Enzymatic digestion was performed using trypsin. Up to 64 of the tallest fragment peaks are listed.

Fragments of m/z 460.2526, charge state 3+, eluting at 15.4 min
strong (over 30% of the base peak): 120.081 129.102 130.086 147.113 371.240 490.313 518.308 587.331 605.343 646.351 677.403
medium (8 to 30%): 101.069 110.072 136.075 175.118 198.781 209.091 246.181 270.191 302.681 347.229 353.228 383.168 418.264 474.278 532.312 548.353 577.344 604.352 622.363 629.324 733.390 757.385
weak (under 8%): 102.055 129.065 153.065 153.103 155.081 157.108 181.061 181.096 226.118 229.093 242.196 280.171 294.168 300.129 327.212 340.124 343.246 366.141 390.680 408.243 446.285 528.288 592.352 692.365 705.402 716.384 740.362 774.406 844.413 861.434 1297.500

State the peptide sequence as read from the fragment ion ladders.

Precursor m/z 460.2526, charge 3+, neutral mass 1377.736 Da.

With water plus a proton (19.018) as the starting point, the y ladder from the C-terminus reads:
y1 147.113: +128.095 = K
y2 246.181: +99.068 = V
y3 347.229: +101.048 = T
y4 418.264: +71.035 = A
y5 532.312: +114.048 = N
y6 646.351: +114.039 = N
y7 774.406: +128.055 = Q
y8 861.434: +87.028 = S
Subtracting the last y ion from MH+: 517.31 = a stretch that the mass alone does not identify

b series, reading in from the N-terminus, initial value a proton (1.007):
b2 270.191: +269.184 = a gap (could be L/I + R, in either order)
b3 371.240: +101.049 = T
b4 518.308: +147.068 = F
b5 605.343: +87.035 = S
b6 733.390: +128.047 = Q

Combined: {269.184}TFSQNNATVK. These steps give only the mass of each gap.

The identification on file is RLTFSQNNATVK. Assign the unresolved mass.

269.184 = RL (calculated 269.185)
The peptide's calculated mass is 1377.736 Da.

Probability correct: 0.99
Marked peaks:
- y1, 147.11
- y2, 246.18
- y3, 347.23
- y4, 418.26
- y5, 532.31
- y6, 646.35
- y7, 774.41
- y8, 861.43
- b2, 270.19
- b3, 371.24
- b4, 518.31
- b5, 605.34
- b6, 733.39
- y1-H2O, 129.10
- y1-NH3, 130.09
- y6-NH3, 629.32
- y7-NH3, 757.39
- y8-NH3, 844.41
- b3-H2O, 353.23
- b5-H2O, 587.33
- b5-H2O 2+, 294.17
- a2, 242.20
- a3, 343.25
- a4, 490.31
- a5, 577.34
- a6, 705.40
- NN internal, 229.09
- NNA internal, 300.13
- imm(F), 120.08